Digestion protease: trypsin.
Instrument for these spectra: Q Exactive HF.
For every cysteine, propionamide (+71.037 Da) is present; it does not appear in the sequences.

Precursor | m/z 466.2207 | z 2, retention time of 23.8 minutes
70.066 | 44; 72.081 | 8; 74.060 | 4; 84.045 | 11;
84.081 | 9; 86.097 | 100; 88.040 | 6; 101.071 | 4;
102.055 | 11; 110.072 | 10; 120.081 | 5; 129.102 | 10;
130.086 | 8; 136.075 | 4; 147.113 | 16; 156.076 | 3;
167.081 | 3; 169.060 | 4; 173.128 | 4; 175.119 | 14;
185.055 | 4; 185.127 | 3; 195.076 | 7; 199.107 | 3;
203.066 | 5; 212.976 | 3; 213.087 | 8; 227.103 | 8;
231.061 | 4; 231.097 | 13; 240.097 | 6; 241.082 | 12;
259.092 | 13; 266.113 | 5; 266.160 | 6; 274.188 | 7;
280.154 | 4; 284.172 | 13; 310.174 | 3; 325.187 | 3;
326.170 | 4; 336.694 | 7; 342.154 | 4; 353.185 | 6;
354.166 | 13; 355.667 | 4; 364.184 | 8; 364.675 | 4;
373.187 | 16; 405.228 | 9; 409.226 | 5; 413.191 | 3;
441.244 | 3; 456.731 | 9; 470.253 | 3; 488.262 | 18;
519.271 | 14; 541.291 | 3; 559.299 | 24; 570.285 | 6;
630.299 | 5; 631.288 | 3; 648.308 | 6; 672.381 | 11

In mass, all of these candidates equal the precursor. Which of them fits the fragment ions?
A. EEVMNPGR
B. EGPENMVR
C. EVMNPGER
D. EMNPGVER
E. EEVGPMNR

(B)

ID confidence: almost certain, 99%
Fragment ions:
70.066 → Imm-P
72.081 → Imm-V
84.045 → Imm-E-H2O
102.055 → a1
169.060 → b2-H2O
175.119 → y1
266.113 → b3-H2O
274.188 → y2
364.184 → y6-H2O 2+
364.675 → y6-NH3 2+
373.187 → y6 2+
405.228 → y3
519.271 → y4
630.299 → y5-H2O
631.288 → y5-NH3
648.308 → y5